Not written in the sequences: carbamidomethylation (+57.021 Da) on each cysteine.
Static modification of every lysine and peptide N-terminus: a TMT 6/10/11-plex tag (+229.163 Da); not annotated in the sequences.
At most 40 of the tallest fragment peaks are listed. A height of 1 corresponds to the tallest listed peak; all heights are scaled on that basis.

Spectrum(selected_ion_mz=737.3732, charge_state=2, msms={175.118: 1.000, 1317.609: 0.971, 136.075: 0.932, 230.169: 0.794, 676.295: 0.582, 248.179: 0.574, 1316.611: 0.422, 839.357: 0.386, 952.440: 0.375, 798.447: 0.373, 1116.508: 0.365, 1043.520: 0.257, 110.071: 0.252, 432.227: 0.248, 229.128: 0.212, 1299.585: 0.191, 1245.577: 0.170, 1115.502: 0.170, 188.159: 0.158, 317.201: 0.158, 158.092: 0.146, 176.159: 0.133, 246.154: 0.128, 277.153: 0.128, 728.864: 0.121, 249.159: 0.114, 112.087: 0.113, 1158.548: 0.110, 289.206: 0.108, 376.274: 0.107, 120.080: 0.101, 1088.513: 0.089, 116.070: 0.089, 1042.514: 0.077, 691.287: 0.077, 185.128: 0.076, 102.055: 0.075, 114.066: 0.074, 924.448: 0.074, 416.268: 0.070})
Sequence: SDEDYLYIAR
Estimated confidence: 99%
Calculated mass: 1472.7350 Da
Mass error: -2.1 ppm
Share of listed intensity explained: 60%
Bonds covered: 8 of 9
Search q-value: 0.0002
Organism: Nematostella vectensis
Observed mass: 1472.732 Da
Residues whose order the peaks leave open: E3-D4
Identified fragments: 175.12 [y(1)], 136.08 [imm Y], 230.17 [intact tag], 676.30 [b(4)], 839.36 [b(5)], 952.44 [b(6)], 798.45 [y(6)], 432.23 [b(2)], 229.13 [y(2)-17], 1115.50 [b(7)], 317.20 [b(1)], 158.09 [y(1)-17], 246.15 [y(2)], 277.15 [int YL], 728.86 [p-17^2+], 249.16 [int YL-28], 112.09 [imm R-17], 289.21 [a(1)], 1042.51 [y(8)], 185.13 [int IA], 102.06 [imm E], 924.45 [a(6)]

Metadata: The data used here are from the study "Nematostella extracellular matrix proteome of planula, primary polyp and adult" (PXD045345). Organism(s): Nematostella vectensis. The sample: material: decellularized mesoglea (extracellular matrix). Digestion was done with trypsin. These spectra were measured on Q Exactive.